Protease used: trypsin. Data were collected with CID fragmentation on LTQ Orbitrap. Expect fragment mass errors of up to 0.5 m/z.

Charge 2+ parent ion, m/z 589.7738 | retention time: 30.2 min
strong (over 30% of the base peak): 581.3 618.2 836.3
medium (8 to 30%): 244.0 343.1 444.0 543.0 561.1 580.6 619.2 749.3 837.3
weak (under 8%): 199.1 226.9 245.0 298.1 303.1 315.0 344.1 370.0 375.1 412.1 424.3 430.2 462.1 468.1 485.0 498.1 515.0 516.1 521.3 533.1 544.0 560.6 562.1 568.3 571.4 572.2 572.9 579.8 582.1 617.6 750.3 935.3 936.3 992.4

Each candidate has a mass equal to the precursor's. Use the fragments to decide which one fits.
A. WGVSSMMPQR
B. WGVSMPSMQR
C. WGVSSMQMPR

B: WGVSMPSMQR. For the b and y ions, the match counts are 10 for A, 13 for B and 9 for C.

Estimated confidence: secure
What each peak is:
  244.0 b2
  303.1 y2
  343.1 b3
  412.1 b4-H2O
  430.2 b4
  468.1 y8 2+
  521.3 y4
  533.1 a5
  561.1 b5
  562.1 b5 13C
  580.6 p-H2O 2+
  618.2 y5
  619.2 y5 13C
  749.3 y6
  750.3 y6 13C
  836.3 y7
  837.3 y7 13C
  935.3 y8
  936.3 y8 13C
  992.4 y9